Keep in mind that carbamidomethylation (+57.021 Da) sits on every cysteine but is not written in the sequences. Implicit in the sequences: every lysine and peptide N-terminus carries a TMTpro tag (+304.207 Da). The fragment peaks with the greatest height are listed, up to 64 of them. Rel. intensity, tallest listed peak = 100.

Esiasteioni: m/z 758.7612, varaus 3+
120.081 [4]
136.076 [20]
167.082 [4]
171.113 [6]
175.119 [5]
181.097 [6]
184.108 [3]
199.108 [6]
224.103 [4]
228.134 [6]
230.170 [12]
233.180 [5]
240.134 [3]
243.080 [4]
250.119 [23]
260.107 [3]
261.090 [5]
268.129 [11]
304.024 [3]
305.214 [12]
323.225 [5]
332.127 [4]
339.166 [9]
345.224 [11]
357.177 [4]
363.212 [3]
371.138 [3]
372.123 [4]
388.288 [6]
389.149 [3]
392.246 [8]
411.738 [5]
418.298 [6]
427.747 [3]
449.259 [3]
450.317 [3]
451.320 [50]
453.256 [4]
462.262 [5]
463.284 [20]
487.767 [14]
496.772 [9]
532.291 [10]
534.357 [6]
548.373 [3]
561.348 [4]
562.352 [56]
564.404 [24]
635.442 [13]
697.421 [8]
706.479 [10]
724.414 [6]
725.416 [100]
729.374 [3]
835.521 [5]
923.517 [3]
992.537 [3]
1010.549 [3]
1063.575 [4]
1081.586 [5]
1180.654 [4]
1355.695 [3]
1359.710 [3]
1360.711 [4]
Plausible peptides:
  SAVYPTSAVQMEAALK, 0.99
Calculated mass: 2273.2586 Da | Mass error: +1.4 ppm | Bonds covered: 13 of 15 | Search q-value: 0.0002 | Protein's organism: Rattus norvegicus
Peak annotations: 136.076 [immonium Y], 171.113 [internal AV], 181.097 [internal PT-H2O], 199.108 [internal PT], 228.134 [internal VQ], 243.080 [internal ME-H2O], 260.107 [internal QM], 261.090 [internal ME], 305.214 [tag ion], 332.127 [internal MEA], 357.177 [internal PTSA], 371.138 [internal QME-H2O], 389.149 [internal QME], 392.246 [b1], 451.320 [y1], 463.284 [b2], 534.357 [a3], 562.352 [b3], 564.404 [y2], 635.442 [y3], 697.421 [a4], 706.479 [y4], 725.416 [b4], 835.521 [y5], 923.517 [b6], 992.537 [b7-H2O], 1010.549 [b7], 1063.575 [b8-H2O], 1081.586 [b8], 1180.654 [b9]

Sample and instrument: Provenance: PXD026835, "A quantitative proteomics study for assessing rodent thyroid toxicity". The sample was obtained from Rattus norvegicus. Protease for the digest: trypsin. Instrument used: Q Exactive HF. Fragmentation used: HCD.